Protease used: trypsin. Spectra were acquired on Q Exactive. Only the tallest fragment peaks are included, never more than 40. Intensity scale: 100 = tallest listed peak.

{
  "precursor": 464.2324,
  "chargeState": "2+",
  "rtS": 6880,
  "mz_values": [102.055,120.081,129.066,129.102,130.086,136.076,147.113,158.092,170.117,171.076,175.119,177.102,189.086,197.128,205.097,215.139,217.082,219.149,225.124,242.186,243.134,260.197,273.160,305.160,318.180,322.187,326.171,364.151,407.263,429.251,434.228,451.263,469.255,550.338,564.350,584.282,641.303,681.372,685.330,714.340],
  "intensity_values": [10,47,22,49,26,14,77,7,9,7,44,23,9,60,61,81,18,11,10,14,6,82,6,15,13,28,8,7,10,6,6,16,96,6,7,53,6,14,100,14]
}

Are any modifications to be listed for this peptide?
No, there is none to report.

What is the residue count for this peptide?
It contains 7 residues.

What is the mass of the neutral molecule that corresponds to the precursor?
926.450 Da, where the mass equals 2 times (m/z − 1.00728).

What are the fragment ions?
685.33 = y5, 469.26 = y3, 215.14 = a2, 584.28 = y4, 120.08 = immonium F, 175.12 = y1, 322.19 = y2, 217.08 = int TD, 305.16 = y2-NH3, 225.12 = b2-H2O, 102.06 = a1, 189.09 = int TD-CO, 326.17 = b3-H2O, 158.09 = y1-NH3, 364.15 = int TDF, 243.13 = b2

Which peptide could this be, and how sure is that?
EITDFFR
Match confidence: near certain

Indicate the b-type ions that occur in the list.
b2.